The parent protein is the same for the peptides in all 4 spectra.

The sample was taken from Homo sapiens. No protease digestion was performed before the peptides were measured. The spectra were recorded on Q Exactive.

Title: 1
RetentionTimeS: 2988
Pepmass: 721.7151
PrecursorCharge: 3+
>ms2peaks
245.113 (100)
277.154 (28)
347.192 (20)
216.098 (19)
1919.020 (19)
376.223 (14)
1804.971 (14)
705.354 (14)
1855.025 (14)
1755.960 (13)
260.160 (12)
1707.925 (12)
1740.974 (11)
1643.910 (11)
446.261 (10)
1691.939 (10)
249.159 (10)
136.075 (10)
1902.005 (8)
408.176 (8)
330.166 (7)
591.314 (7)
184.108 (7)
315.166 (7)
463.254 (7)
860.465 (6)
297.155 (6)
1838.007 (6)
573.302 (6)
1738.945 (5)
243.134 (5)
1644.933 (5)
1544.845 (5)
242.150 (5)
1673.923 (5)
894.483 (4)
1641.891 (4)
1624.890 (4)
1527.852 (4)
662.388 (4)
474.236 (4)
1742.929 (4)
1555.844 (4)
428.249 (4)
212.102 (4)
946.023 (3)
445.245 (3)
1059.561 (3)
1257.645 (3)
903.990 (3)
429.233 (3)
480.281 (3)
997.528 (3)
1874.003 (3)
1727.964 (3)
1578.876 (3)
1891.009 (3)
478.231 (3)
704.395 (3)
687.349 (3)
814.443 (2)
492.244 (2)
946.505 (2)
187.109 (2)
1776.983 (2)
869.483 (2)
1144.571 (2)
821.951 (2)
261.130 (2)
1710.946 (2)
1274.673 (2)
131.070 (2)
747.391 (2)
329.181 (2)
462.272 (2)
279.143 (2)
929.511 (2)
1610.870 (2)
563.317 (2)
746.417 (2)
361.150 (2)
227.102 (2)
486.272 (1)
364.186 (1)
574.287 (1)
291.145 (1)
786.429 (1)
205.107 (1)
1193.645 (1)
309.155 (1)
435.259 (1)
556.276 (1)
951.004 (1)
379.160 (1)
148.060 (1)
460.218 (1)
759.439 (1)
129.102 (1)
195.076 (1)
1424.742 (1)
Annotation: 148.060 y1, 245.113 y2, 408.176 y3, 212.102 b2, 309.155 b3, 860.465 b7, 997.528 b8, 1144.571 b9, 1257.645 b10, 1555.844 b13, 821.951 b14²⁺, 1755.960 b15, 1919.020 b16, 227.102 y2-H2O, 1673.923 y14-H2O, 195.076 b2-NH3, 291.145 b3-H2O, 1193.645 b10-CH4SO, 1424.742 b12-H2O, 1578.876 b14-CH4SO, 1738.945 b15-NH3, 869.483 b15-H2O²⁺, 1855.025 b16-CH4SO, 1902.005 b16-NH3, 951.004 b16-H2O²⁺, 184.108 a2, 1527.852 a13, 1727.964 a15, 364.186 internal SIY, 486.272 internal PPYK, 786.429 internal PYKFIH, 136.075 immonium Y
Putative peptide: NPPYKFIHM(+15.99)LKGISIYPE (0.99)

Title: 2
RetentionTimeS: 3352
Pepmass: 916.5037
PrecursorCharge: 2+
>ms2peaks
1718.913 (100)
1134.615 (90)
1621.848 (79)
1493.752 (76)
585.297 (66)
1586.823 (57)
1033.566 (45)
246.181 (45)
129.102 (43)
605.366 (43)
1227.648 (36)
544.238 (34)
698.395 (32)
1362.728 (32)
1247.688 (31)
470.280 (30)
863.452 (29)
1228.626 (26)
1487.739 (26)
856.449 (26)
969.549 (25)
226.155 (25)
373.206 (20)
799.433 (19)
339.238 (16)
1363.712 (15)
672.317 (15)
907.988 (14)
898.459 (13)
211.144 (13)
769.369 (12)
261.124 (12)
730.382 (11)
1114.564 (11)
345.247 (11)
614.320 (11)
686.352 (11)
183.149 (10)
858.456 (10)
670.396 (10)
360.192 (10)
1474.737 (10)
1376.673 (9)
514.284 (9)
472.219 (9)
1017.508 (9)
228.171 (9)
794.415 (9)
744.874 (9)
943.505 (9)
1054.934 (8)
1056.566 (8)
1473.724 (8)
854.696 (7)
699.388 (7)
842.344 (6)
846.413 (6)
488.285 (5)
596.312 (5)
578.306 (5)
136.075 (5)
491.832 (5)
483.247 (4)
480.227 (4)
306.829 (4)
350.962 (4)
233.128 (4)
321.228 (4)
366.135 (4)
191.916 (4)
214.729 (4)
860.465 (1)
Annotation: 246.181 y2, 345.247 y3, 605.366 y5, 863.452 y8, 1033.566 y10, 1134.615 y11, 1247.688 y12, 1362.728 y13, 1493.752 y14, 1621.848 y15, 1718.913 y16, 211.144 b2, 339.238 b3, 470.280 b4, 585.297 b5, 698.395 b6, 799.433 b7, 856.449 b8, 969.549 b9, 1056.566 b10, 1227.648 b12, 614.320 b12²⁺, 1487.739 b14, 1586.823 b15, 228.171 y2-H2O, 321.228 b3-H2O, 183.149 a2, 670.396 a6, 907.988 prec-NH3²⁺, 226.155 internal PK, 233.128 internal PY-CO, 261.124 internal PY, 360.192 internal PYV, 472.219 internal PKMD, 488.285 internal PYVK, 686.352 internal PKMDIT, 136.075 immonium Y
Putative peptide: LPKMDITGLSGNPYVKV (0.99)

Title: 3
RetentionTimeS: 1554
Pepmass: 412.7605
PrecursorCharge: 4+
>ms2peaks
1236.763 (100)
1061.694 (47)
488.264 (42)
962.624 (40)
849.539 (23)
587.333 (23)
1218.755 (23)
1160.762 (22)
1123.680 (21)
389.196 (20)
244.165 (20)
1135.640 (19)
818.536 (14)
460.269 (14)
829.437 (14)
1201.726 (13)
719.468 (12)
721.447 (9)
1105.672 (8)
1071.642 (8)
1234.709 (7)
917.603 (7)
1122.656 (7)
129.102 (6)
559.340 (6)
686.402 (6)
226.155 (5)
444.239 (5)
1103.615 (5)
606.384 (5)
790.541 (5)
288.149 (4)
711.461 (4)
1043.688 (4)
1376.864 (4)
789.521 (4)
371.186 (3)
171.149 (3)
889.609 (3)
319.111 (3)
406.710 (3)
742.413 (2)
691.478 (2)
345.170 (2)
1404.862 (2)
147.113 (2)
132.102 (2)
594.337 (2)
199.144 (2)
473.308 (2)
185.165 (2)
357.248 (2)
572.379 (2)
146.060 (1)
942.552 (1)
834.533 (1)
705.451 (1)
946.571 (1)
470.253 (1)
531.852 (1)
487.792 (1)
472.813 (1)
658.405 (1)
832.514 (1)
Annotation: 147.113 y1, 244.165 y2, 357.248 y3, 721.447 y6, 849.539 y7, 962.624 y8, 1061.694 y9, 1160.762 y10, 288.149 b2, 389.196 b3, 488.264 b4, 587.333 b5, 686.402 b6, 1404.862 b12, 129.102 y1-H2O, 226.155 y2-H2O, 832.514 y7-NH3, 473.308 y8-NH3²⁺, 371.186 b3-H2O, 470.253 b4-H2O, 460.269 a4, 559.340 a5, 658.405 a6, 1376.864 a12, 171.149 internal VV-CO, 199.144 internal VV
Putative peptide: RMTVVVLKARHLPK (0.99)

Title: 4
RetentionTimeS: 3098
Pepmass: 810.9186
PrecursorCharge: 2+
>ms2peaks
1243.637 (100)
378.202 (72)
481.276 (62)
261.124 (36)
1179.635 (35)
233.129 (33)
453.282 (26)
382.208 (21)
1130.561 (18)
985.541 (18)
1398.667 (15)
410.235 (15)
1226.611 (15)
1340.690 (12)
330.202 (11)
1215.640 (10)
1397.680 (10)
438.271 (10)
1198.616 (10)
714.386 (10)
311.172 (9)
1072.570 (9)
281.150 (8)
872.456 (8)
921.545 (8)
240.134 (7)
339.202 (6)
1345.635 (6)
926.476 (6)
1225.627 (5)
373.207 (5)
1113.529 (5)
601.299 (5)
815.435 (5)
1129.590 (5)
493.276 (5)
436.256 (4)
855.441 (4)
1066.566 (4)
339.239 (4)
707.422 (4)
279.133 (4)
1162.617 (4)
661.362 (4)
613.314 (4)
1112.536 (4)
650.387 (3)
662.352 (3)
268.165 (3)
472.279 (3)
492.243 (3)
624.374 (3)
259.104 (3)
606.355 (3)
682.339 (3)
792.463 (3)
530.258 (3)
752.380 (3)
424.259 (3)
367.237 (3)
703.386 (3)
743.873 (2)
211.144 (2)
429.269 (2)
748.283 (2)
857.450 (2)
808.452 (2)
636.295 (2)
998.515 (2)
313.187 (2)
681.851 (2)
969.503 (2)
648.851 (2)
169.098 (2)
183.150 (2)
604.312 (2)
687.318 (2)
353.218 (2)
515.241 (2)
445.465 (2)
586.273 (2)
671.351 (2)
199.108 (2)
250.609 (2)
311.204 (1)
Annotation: 281.150 y2, 378.202 y3, 492.243 y4, 636.295 y6, 211.144 b2, 339.239 b3, 601.299 b5, 714.386 b6, 815.435 b7, 872.456 b8, 985.541 b9, 493.276 b9²⁺, 1072.570 b10, 1129.590 b11, 1243.637 b12, 1340.690 b13, 752.380 b14²⁺, 650.387 b6-CH4SO, 808.452 b8-CH4SO, 921.545 b9-CH4SO, 1179.635 b12-CH4SO, 1225.627 b12-H2O, 1226.611 b12-NH3, 613.314 b12-H2O²⁺, 743.873 b14-NH3²⁺, 183.150 a2, 1215.640 a12, 259.104 internal SGN
Putative peptide: LPKM(+15.99)DITGLSGNPYV (0.99)

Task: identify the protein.
Synaptotagmin-11 (SYT11, Q9BT88).

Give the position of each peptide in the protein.
NPPYKFIHMLKGISIYPE (50-67), RMTVVVLKARHLPK (307-320), LPKMDITGLSGNPYV (318-332), LPKMDITGLSGNPYVKV (318-334).

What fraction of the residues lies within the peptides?
Sequence coverage is 11% (46 of 431 residues).